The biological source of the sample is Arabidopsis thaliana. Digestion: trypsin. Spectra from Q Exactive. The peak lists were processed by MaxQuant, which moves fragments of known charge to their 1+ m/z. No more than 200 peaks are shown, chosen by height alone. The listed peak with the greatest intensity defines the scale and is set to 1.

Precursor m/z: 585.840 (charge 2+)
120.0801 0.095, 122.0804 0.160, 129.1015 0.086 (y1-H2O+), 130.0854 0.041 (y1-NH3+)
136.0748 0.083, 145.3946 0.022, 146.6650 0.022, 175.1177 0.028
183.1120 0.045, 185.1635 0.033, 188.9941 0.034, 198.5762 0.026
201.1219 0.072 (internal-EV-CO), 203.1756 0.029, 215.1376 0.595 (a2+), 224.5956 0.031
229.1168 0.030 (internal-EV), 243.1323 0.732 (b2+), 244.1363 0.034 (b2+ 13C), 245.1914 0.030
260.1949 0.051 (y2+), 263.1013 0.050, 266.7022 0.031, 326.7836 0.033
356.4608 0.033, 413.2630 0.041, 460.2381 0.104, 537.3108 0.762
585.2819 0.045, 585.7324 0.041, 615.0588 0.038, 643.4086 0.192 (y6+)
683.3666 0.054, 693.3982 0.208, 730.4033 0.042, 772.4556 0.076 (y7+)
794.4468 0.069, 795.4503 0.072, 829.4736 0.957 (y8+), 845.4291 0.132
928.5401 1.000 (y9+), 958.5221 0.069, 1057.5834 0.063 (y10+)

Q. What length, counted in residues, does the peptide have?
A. Its length is 11 residues.

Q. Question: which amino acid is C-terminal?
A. Residue: lysine (K).

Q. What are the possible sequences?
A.
* LEVGEAQALLK [very high]

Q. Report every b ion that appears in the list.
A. b2.

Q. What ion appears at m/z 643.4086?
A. The signal at m/z 643.4086 is annotated y6+: the last 6 residues (AQALLK), charge 1+.

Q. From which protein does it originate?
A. Probable inactive ATP-dependent zinc metalloprotease FTSHI 1, chloroplastic (FTSHI1, O22993), residues 235 to 245 (shared; other genes: 3).